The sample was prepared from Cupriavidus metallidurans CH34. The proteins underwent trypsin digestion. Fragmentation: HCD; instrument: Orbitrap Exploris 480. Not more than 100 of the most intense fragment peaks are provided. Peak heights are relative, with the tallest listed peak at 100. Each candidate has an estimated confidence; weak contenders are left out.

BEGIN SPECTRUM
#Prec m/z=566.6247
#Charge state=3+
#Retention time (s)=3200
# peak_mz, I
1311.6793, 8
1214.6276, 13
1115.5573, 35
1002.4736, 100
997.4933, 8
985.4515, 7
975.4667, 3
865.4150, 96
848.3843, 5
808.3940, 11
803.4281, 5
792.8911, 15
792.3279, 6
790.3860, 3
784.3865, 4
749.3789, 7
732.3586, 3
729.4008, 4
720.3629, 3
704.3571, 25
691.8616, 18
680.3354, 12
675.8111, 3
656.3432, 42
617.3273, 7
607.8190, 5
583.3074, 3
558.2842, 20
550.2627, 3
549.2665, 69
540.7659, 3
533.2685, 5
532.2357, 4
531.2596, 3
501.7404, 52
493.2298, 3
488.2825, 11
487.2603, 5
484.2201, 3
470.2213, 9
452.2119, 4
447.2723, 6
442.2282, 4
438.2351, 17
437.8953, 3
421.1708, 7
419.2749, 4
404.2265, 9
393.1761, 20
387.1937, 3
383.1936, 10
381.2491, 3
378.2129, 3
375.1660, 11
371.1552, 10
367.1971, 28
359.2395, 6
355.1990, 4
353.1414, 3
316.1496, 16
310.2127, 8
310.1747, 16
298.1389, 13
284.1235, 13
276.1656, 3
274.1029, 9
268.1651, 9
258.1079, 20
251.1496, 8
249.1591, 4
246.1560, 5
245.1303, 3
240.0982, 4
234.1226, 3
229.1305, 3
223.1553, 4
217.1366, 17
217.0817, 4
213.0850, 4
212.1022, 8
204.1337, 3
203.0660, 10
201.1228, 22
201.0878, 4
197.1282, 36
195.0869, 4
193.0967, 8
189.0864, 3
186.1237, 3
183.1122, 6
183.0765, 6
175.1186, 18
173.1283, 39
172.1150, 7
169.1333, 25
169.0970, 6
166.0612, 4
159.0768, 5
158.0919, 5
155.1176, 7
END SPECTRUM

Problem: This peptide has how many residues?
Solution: 15 residues long.

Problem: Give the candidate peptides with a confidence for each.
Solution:
1. LSDAPVIHGQFEQTR, probability 0.99

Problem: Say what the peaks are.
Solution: 1002.4736 -> y8, 865.4150 -> y7, 501.7404 -> y8^2+, 656.3432 -> y11^2+, 173.1283 -> a2, 197.1282 -> PV internal, 1115.5573 -> y9, 169.1333 -> PV-CO internal, 201.1228 -> b2, 258.1079 -> EQ internal, 558.2842 -> y9^2+, 175.1186 -> y1, 691.8616 -> y12^2+, 316.1496 -> b3, 792.8911 -> y14^2+, 1214.6276 -> y10, 298.1389 -> b3-H2O, 284.1235 -> DAP internal, 680.3354 -> y5, 808.3940 -> y6, 203.0660 -> SD internal, 371.1552 -> SDAP internal, 383.1936 -> DAPV internal, 274.1029 -> SDA internal, 268.1651 -> APV internal, 404.2265 -> y3, 251.1496 -> IH internal, 310.2127 -> PVI internal, 1311.6793 -> y11, 749.3789 -> y13^2+, 985.4515 -> y8-NH3, 183.1122 -> b2-H2O, 169.0970 -> AP internal, 447.2723 -> PVIH internal, 533.2685 -> y4, 848.3843 -> y7-NH3, 607.8190 -> y10^2+, 158.0919 -> y1-NH3, 223.1553 -> IH-CO internal, 240.0982 -> EQ-H2O internal, 195.0869 -> HG internal, 583.3074 -> b6, 276.1656 -> y2, 493.2298 -> y8-NH3^2+, 381.2491 -> APVI internal, 790.3860 -> y6-H2O

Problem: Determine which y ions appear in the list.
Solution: y1, y2, y3, y4, y5, y6, y7, y8, y9, y10, y11, y12, y13 and y14.